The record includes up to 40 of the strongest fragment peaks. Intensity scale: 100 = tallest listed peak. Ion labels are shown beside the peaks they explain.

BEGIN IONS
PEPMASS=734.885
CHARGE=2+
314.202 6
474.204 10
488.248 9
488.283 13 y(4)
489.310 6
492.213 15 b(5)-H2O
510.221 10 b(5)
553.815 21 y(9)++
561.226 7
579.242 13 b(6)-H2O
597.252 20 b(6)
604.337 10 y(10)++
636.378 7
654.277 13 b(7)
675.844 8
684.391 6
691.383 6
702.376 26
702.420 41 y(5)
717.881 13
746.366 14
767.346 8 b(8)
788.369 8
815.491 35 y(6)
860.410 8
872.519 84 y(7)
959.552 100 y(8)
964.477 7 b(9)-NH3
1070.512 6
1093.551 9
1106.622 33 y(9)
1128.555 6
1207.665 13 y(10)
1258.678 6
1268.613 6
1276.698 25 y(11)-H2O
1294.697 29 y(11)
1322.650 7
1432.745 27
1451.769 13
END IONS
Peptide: SSSTFSGIK(+86.04)ELAR (90%)
PTMs: hydroxyisobutyrylation on K9
Protein's organism: Mus musculus

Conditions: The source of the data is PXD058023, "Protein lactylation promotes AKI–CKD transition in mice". Sample: Mus musculus. Experimental condition: material: kidney. Proteolysis was carried out with trypsin. MS used: timsTOF Pro. Fragments with a clear isotope pattern were recalculated as singly charged ions.